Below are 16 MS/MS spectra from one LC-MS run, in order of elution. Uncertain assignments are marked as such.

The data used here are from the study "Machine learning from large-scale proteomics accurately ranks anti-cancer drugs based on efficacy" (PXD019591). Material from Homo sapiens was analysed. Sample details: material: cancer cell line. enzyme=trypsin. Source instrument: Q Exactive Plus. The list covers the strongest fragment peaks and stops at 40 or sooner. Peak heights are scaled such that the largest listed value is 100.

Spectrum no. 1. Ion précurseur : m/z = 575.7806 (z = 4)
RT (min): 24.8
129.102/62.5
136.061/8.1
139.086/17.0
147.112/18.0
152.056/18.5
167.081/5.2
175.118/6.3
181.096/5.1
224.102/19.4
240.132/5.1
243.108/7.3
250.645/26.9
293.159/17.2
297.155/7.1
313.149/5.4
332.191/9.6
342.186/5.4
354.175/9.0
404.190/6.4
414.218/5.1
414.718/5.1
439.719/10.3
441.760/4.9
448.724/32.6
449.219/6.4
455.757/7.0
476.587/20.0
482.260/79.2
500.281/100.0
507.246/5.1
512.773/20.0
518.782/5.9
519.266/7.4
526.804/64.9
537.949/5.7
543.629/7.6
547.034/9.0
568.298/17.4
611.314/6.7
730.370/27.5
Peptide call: KNQKPSQVNGAPGS(ph)PTEPAGQK
Confidence: 0.90
Organism: Homo sapiens
Measured neutral mass: 2299.093 Da
Stretches of unproven order: K1-V8, G10-S14, T16-E17, P18-A19, G20-Q21
Labelled peaks: y1-H2O = 129.102 | y1 = 147.112 | int. NQ = 243.108 | y5^2 = 250.645 | int. PSQ = 313.149 | y3 = 332.191 | b9^3 = 342.186 | b3-NH3 = 354.175 | y8^2 = 414.218 | y8^2+i = 414.718 | y9-H3PO4^2 = 448.724 | b8^2 = 455.757 | y5 = 500.281 | b9^2 = 512.773 | b11-NH3^2 = 568.298 | y6-H2O = 611.314 | y7 = 730.370

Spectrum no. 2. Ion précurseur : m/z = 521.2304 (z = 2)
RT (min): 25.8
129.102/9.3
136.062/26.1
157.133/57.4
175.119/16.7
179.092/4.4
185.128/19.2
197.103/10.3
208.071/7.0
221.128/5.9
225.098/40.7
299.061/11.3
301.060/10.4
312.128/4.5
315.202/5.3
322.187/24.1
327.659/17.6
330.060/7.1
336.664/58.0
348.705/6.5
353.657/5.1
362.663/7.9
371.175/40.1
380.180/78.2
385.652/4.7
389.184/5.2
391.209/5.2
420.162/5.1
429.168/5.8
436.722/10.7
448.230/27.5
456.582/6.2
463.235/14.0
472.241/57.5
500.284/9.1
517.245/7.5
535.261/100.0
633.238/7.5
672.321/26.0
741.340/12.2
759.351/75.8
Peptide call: AISHSGS(ph)FR
Confidence: 0.95
Organism: Homo sapiens
Measured neutral mass: 1040.446 Da
Stretches of unproven order: A1-I2, S5-S7
Labelled peaks: a2 = 157.133 | y1 = 175.119 | b2 = 185.128 | int. SH-CO = 197.103 | int. SH = 225.098 | int. SHS = 312.128 | y2 = 322.187 | y6-H3PO4^2 = 336.664 | y7-H3PO4^2 = 380.180 | y6^2 = 385.652 | b4-H2O = 391.209 | y7-H2O^2 = 420.162 | y7^2 = 429.168 | y8-H3PO4^2 = 436.722 | y4-H3PO4 = 448.230 | prec-H3PO4^2 = 472.241 | b6-H2O = 535.261 | y5 = 633.238 | y6-H3PO4 = 672.321 | y7-H3PO4 = 759.351

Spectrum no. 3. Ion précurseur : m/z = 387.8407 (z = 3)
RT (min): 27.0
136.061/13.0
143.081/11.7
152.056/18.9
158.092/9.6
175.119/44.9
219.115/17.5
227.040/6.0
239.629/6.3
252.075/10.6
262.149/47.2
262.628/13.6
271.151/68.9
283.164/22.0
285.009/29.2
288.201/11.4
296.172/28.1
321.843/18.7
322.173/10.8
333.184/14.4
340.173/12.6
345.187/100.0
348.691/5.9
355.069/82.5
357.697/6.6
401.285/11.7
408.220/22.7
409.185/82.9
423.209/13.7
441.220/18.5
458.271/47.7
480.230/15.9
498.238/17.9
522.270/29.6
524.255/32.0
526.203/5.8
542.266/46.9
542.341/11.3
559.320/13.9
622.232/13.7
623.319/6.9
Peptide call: RNS(ph)TTIM(ox)SR
Confidence: 0.90
Close rivals: RNST(ph)TIM(ox)SR (0.10)
The peaks do not settle the modification site.
Organism: Homo sapiens
Measured neutral mass: 1160.500 Da
Stretches of unproven order: R1-N2, S3-T4
Labelled peaks, assuming the first: y1-NH3 = 158.092 | y1 = 175.119 | y2 = 262.149 | b2 = 271.151 | b3-H3PO4 = 340.173 | y3-CH4SO = 345.187 | y3 = 409.185 | b4-H3PO4 = 441.220 | y4-CH4SO = 458.271 | y4 = 522.270 | b5-H3PO4 = 542.266 | y5-CH4SO = 559.320 | b5-H2O = 622.232 | y5 = 623.319

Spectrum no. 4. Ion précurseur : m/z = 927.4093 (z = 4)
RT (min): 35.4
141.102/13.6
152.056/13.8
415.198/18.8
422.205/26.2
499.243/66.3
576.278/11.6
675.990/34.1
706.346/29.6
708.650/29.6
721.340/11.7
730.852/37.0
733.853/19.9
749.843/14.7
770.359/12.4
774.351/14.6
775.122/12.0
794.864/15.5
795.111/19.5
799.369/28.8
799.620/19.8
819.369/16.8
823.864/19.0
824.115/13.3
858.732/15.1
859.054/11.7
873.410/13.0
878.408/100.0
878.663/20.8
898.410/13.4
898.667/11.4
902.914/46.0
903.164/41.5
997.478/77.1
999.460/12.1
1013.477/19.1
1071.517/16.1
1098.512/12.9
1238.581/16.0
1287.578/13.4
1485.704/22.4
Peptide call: IWDPTPSHTPAGAAT(ph)PGRGDT(ph)PGHATPGHGGATSSAR
Confidence: 0.25
Close rivals: IWDPTPSHT(ph)PAGAATPGRGDT(ph)PGHATPGHGGATSSAR (0.15); IWDPT(ph)PSHTPAGAATPGRGDT(ph)PGHATPGHGGATSSAR (0.10); IWDPTPS(ph)HTPAGAATPGRGDT(ph)PGHATPGHGGATSSAR (0.05)
The peaks do not settle the modification site.
Measured neutral mass: 3705.608 Da
Labelled peaks, assuming the first: b3 = 415.198 | y9^2 = 422.205 | y11^2 = 499.243 | y13-H2O^2 = 576.278 | y8 = 706.346 | y22^3 = 708.650 | y16^2 = 730.852 | y34^4 = 823.864 | y34^4+i = 824.115 | prec-H3PO4^4 = 902.914 | prec-H3PO4^4+i = 903.164 | y11 = 997.478 | y22-H3PO4^2 = 1013.477 | y28-H3PO4^2 = 1287.578 | b15-H3PO4 = 1485.704

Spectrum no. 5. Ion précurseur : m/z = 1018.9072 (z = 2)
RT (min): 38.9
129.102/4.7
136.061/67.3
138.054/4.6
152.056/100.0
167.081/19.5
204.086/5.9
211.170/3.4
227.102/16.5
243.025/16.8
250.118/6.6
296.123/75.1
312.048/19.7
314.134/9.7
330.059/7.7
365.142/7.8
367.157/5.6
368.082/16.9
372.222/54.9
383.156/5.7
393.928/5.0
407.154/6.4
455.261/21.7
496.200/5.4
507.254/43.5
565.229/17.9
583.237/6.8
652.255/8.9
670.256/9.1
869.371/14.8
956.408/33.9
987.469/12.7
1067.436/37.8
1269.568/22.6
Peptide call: AES(ph)PESSAIESTQST(ph)PQK
Confidence: 0.85
Close rivals: AES(ph)PESSAIESTQS(ph)TPQK (0.10)
The peaks do not settle the modification site.
Organism: Homo sapiens
Measured neutral mass: 2035.800 Da
Stretches of unproven order: A1-S3, P4-S7, A8-E10, T12-T15, P16-K18
Labelled peaks, assuming the first: y1-H2O = 129.102 | int. PES-H2O = 296.123 | int. PES = 314.134 | b4-H3PO4 = 367.157 | b3 = 368.082 | y3 = 372.222 | y4-H3PO4 = 455.261 | b5-H3PO4 = 496.200 | b6-H3PO4 = 583.237 | b7-H3PO4 = 670.256 | y7 = 869.371 | y8 = 956.408 | y9-H3PO4 = 987.469 | y9-H2O = 1067.436 | y11 = 1269.568

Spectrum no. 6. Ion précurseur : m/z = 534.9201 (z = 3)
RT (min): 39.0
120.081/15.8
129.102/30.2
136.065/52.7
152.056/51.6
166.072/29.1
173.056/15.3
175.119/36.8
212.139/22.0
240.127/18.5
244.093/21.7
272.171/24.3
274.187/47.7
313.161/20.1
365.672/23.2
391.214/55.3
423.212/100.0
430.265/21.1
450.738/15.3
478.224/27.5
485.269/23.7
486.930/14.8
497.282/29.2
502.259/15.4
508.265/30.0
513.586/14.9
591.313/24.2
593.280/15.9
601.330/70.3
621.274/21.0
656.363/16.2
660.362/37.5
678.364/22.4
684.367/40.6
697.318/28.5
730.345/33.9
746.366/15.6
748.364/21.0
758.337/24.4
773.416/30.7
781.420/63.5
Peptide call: SRS(ph)PLHPM(ox)SEIPR
Confidence: 0.75
Close rivals: S(ph)RSPLHPM(ox)SEIPR (0.25)
The peaks do not settle the modification site.
Organism: Homo sapiens
Measured neutral mass: 1601.738 Da
Labelled peaks, assuming the first: y1 = 175.119 | y2 = 272.171 | b3-H3PO4 = 313.161 | y7-CH4SO^2 = 391.214 | y7^2 = 423.212 | prec-H3PO4^3 = 502.259 | prec-CH4SO^3 = 513.586 | a5 = 593.280 | y5 = 601.330 | b5 = 621.274 | b6-H3PO4 = 660.362 | y6-CH4SO = 684.367 | y6 = 748.364 | b6 = 758.337 | y7-CH4SO = 781.420

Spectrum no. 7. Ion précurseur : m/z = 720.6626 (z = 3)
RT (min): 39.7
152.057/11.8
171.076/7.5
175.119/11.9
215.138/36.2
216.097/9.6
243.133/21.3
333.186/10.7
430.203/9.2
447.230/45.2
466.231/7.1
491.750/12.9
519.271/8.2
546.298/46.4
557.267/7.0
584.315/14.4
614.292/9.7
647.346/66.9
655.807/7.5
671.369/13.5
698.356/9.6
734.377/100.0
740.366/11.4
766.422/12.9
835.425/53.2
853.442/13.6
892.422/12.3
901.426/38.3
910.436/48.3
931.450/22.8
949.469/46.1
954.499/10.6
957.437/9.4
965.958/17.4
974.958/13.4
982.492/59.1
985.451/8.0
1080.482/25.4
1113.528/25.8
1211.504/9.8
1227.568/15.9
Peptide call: LENARLS(ph)SEMNTSTVNSAR
Confidence: 0.75
Close rivals: LENARLSS(ph)EMNTSTVNSAR (0.20)
The peaks do not settle the modification site.
Organism: Homo sapiens
Measured neutral mass: 2158.966 Da
Labelled peaks, assuming the first: y1 = 175.119 | a2 = 215.138 | int. NT = 216.097 | b2 = 243.133 | y3 = 333.186 | y4-NH3 = 430.203 | y4 = 447.230 | y9-H2O^2 = 466.231 | b9-H3PO4^2 = 491.750 | y5 = 546.298 | b10-H3PO4^2 = 557.267 | b5 = 584.315 | b11-H3PO4^2 = 614.292 | y6 = 647.346 | y7 = 734.377 | b7-H3PO4 = 766.422 | y8 = 835.425 | y17-H3PO4^2 = 910.436 | y9-H2O = 931.450 | y9 = 949.469 | y18-H3PO4^2 = 974.958 | b9-H3PO4 = 982.492 | prec^2 = 1080.482 | b10-H3PO4 = 1113.528 | b10 = 1211.504 | b11-H3PO4 = 1227.568

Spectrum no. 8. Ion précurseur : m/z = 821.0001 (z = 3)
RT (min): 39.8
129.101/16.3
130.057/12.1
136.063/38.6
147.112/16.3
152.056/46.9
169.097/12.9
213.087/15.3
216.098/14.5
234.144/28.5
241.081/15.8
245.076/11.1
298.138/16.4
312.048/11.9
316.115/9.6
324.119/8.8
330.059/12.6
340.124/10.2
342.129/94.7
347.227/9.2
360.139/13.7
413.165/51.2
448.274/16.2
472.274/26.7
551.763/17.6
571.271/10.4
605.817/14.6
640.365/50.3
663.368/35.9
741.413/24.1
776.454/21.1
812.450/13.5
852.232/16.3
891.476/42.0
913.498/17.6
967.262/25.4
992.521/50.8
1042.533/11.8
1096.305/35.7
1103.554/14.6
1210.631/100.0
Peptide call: DSHS(ph)SEEDEASSQTDLSQTISK
Confidence: 0.50
Close rivals: DSHSS(ph)EEDEASSQTDLSQTISK (0.45)
The peaks do not settle the modification site.
Organism: Homo sapiens
Measured neutral mass: 2459.978 Da
Labelled peaks, assuming the first: y1-H2O = 129.101 | y1 = 147.112 | y2 = 234.144 | int. DEA = 316.115 | b3 = 340.124 | y3 = 347.227 | y4 = 448.274 | y6 = 663.368 | y7 = 776.454 | b7 = 852.232 | y8 = 891.476 | b8 = 967.262 | y9 = 992.521 | b9 = 1096.305 | y10-NH3 = 1103.554

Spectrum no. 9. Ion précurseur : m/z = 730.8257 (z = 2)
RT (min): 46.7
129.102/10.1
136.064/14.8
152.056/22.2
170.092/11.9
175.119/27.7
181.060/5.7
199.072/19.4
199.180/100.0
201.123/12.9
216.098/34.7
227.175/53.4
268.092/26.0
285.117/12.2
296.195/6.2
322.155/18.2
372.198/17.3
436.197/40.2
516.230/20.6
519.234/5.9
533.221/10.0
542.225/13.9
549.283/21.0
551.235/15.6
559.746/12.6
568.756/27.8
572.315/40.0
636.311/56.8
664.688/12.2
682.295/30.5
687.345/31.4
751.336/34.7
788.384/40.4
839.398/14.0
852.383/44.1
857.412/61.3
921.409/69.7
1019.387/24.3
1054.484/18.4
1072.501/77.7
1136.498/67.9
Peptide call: ILSQS(ph)TDSLNM(ox)R
Confidence: 0.98
Organism: Homo sapiens
Measured neutral mass: 1459.637 Da
Stretches of unproven order: S3-Q4
Labelled peaks: y1 = 175.119 | a2 = 199.180 | int. LS = 201.123 | int. SQ = 216.098 | b2 = 227.175 | b3-H2O = 296.195 | y2 = 322.155 | y3-CH4SO = 372.198 | y3 = 436.197 | y4 = 549.283 | y10-H3PO4^2 = 568.756 | y5-CH4SO = 572.315 | y5 = 636.311 | y6-CH4SO = 687.345 | y6 = 751.336 | y7-CH4SO = 788.384 | y7 = 852.383 | y8-H3PO4 = 921.409 | y8 = 1019.387 | y10-H3PO4 = 1136.498

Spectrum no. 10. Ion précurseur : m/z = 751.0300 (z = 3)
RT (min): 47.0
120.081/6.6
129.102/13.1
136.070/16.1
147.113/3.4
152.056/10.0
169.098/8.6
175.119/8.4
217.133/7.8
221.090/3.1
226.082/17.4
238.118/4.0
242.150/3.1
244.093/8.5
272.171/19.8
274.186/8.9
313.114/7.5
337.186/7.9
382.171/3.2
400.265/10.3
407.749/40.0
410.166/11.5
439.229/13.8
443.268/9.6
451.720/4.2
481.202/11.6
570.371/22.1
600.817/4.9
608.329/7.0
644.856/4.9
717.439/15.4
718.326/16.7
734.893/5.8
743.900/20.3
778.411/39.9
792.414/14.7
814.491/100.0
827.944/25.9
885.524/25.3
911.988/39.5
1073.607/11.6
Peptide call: ENSPAVS(ph)PTTNSTAPFGLKPR
Confidence: 0.95
Organism: Homo sapiens
Measured neutral mass: 2250.068 Da
Stretches of unproven order: E1-N2, S3-S7, P8-T9, T10-N11, S12-T13, G17-L18
Labelled peaks: imm(F) = 120.081 | int. PA = 169.098 | y1 = 175.119 | b2-H2O = 226.082 | b2 = 244.093 | y2 = 272.171 | b3-H2O = 313.114 | y3 = 400.265 | y7^2 = 407.749 | b4-H2O = 410.166 | y8^2 = 443.268 | b5-H2O = 481.202 | y5 = 570.371 | y12^2 = 644.856 | y6 = 717.439 | y14-H2O^2 = 734.893 | y14^2 = 743.900 | y15-H3PO4^2 = 778.411 | y7 = 814.491 | y16-H3PO4^2 = 827.944 | y8 = 885.524 | y18-H3PO4^2 = 911.988 | y10 = 1073.607

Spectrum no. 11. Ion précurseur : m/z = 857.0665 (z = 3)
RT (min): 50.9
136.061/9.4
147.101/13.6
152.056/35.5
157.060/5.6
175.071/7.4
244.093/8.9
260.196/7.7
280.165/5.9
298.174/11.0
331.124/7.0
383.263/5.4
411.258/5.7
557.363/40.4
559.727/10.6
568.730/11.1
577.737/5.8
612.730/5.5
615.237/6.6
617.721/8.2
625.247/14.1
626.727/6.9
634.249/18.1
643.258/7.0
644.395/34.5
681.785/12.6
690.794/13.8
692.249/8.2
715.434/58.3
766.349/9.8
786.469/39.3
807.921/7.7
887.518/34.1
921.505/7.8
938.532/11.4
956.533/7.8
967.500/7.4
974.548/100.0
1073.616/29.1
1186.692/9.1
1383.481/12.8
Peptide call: SSSSSS(ph)QPEHSAMLVSTAASPSLIK
Confidence: 0.20
Close rivals: SSSSSSQPEHS(ph)AMLVSTAASPSLIK (0.15); SSS(ph)SSSQPEHSAMLVSTAASPSLIK (0.15); SSSS(ph)SSQPEHSAMLVSTAASPSLIK (0.10)
The peaks do not settle the modification site.
Measured neutral mass: 2568.178 Da
Labelled peaks, assuming the first: b2-H2O = 157.060 | b2 = 175.071 | b3-H2O = 244.093 | y2 = 260.196 | int. PSL-H2O = 280.165 | int. PSL = 298.174 | b4-H2O = 331.124 | int. PSLI = 411.258 | y5 = 557.363 | b12-H3PO4^2 = 577.737 | b12-H2O^2 = 617.721 | b12^2 = 626.727 | b13-H3PO4^2 = 643.258 | y6 = 644.395 | b13^2 = 692.249 | y7 = 715.434 | y8 = 786.469 | y9 = 887.518 | y10-H2O = 956.533 | y10 = 974.548 | y11 = 1073.616 | y12 = 1186.692 | b13 = 1383.481

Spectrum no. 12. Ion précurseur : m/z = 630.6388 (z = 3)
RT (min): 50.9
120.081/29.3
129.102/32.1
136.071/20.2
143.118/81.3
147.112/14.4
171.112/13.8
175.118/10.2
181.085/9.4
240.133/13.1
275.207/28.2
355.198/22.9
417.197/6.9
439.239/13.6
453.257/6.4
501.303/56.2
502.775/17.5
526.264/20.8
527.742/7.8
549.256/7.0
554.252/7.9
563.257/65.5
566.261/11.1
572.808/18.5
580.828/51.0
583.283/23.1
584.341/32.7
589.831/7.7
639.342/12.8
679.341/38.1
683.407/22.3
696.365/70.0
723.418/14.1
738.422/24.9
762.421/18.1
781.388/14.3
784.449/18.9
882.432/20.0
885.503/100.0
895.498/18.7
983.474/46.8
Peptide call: GIS(ph)QTNLITTVT(ph)PEKK
Confidence: 0.80
Close rivals: GISQT(ph)NLITTVT(ph)PEKK (0.20)
The peaks do not settle the modification site.
Organism: Homo sapiens
Measured neutral mass: 1888.895 Da
Labelled peaks, assuming the first: y1-H2O = 129.102 | a2 = 143.118 | y1 = 147.112 | b2 = 171.112 | b3-H3PO4 = 240.133 | y2 = 275.207 | int. PEK = 355.198 | y4 = 501.303 | b6-H3PO4 = 583.283 | y5-H3PO4 = 584.341 | y6-H3PO4 = 683.407 | b7-H3PO4 = 696.365 | y6 = 781.388 | y7-H3PO4 = 784.449 | y7 = 882.432 | y8-H3PO4 = 885.503 | y8 = 983.474

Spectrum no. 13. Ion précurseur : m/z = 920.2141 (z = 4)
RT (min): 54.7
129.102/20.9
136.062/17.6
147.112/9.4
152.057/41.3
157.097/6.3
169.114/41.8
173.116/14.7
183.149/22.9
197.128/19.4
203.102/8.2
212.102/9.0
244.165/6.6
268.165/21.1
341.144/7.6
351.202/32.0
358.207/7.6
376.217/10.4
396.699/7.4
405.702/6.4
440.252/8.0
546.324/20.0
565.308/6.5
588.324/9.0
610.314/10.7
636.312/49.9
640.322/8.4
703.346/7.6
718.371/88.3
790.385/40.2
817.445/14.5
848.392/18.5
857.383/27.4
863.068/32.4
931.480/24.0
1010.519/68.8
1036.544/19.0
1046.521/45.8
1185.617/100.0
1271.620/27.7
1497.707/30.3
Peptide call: TAPVASTPSSTPIPALS(ph)PPTKVPEPNENVGDAVQTK
Confidence: 0.85
Organism: Homo sapiens
Measured neutral mass: 3676.827 Da
Stretches of unproven order: T1-A5, S6-S17, P18-V22, P23-E24, P25-E27, G30-D31, A32-V33, Q34-T35
Labelled peaks: y1-H2O = 129.102 | y1 = 147.112 | int. VG = 157.097 | int. PV = 197.128 | int. PN = 212.102 | int. APV = 268.165 | int. EPN = 341.144 | b4-H2O = 351.202 | y3-H2O = 358.207 | y3 = 376.217 | b5 = 440.252 | y5 = 546.324 | b7-H2O = 610.314 | y12^2 = 636.312 | y7 = 718.371 | y15-NH3^2 = 790.385 | y8 = 817.445 | y9 = 931.480 | y19^2 = 1010.519 | y23-H3PO4^2 = 1185.617 | y12 = 1271.620 | y14 = 1497.707

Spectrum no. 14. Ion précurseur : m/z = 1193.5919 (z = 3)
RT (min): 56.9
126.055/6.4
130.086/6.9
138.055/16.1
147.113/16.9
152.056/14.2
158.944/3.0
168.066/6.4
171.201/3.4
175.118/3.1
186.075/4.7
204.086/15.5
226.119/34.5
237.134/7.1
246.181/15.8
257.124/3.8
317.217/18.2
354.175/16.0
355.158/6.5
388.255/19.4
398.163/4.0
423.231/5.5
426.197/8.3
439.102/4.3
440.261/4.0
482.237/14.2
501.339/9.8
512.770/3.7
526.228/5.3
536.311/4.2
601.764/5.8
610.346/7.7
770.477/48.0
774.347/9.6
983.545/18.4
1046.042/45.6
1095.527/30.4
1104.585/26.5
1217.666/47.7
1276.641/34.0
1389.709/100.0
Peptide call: GDPQQQSITHIAIPQEAYNAVHVSGS(ph)PTALAAVK
Confidence: 0.65
Close rivals: GDPQQQSITHIAIPQEAYNAVHVS(ph)GSPTALAAVK (0.25)
The peaks do not settle the modification site.
Organism: Homo sapiens
Measured neutral mass: 3577.754 Da
Labelled peaks, assuming the first: y1-NH3 = 130.086 | y1 = 147.113 | int. PQ = 226.119 | int. VH = 237.134 | y2 = 246.181 | int. QQ = 257.124 | y3 = 317.217 | int. PQQ = 354.175 | int. PQE = 355.158 | y4 = 388.255 | b4 = 398.163 | int. THIA = 423.231 | int. PQEA = 426.197 | int. PQQQ = 482.237 | y5 = 501.339 | b5 = 526.228 | y13-H3PO4^2 = 610.346 | y8 = 770.477 | y11-H3PO4 = 983.545 | y21^2 = 1095.527 | b13 = 1389.709

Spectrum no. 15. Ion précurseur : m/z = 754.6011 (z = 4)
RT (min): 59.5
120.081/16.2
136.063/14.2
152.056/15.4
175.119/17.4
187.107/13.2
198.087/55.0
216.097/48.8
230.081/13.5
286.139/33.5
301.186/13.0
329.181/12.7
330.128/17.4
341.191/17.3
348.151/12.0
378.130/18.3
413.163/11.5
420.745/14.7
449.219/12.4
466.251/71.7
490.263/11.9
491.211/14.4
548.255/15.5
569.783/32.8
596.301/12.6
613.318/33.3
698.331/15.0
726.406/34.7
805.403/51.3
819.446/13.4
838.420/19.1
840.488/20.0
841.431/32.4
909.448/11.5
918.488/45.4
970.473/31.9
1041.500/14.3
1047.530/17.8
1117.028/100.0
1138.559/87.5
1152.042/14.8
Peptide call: GSALGDLAPSRPPSFS(ph)PC(cam)PAEDLFPGHR
Confidence: 0.60
Close rivals: GSALGDLAPSRPPS(ph)FSPC(cam)PAEDLFPGHR (0.15); GSALGDLAPS(ph)RPPSFSPC(cam)PAEDLFPGHR (0.15)
The peaks do not settle the modification site.
Organism: Homo sapiens
Measured neutral mass: 3014.375 Da
Labelled peaks, assuming the first: imm(F) = 120.081 | y1 = 175.119 | b3-H2O = 198.087 | b3 = 216.097 | int. LGD = 286.139 | a4 = 301.186 | b4 = 329.181 | int. PSR = 341.191 | int. PAED = 413.163 | y4 = 466.251 | y10^2 = 569.783 | b7-H2O = 596.301 | y5 = 613.318 | y12^2 = 698.331 | y6 = 726.406 | y7 = 841.431 | y8 = 970.473 | y9 = 1041.500 | y20-H3PO4^2 = 1117.028 | y10 = 1138.559

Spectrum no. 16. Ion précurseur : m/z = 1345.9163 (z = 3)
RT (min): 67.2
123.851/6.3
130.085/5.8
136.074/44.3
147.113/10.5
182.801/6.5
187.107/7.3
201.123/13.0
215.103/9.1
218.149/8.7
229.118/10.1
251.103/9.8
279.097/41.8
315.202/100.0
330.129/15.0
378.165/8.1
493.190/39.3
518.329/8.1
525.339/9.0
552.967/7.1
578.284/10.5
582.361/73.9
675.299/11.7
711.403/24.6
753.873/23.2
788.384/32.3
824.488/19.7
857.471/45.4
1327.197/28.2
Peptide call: YDVDLSLTTQDTEHDMVISTS(ph)PS(ph)GGSEADIEGPLPAK
Confidence: 0.20
Close rivals: YDVDLSLTTQDTEHDMVISTS(ph)PSGGS(ph)EADIEGPLPAK (0.20); YDVDLSLTTQDTEHDMVIS(ph)TSPSGGS(ph)EADIEGPLPAK (0.05); YDVDLSLTTQDTEHDMVIS(ph)TSPS(ph)GGSEADIEGPLPAK (0.05)
The peaks do not settle the modification site.
Measured neutral mass: 4034.727 Da
Labelled peaks, assuming the first: y1-NH3 = 130.085 | imm(Y) = 136.074 | y1 = 147.113 | int. DV-CO = 187.107 | y2-NH3 = 201.123 | int. DV = 215.103 | y2 = 218.149 | int. DL = 229.118 | a2 = 251.103 | b2 = 279.097 | y3 = 315.202 | int. DVD = 330.129 | b3 = 378.165 | b4 = 493.190 | y5 = 525.339 | y6 = 582.361 | b6-H2O = 675.299 | y7 = 711.403 | y16-H3PO4^2 = 753.873 | b7-H2O = 788.384 | y8 = 824.488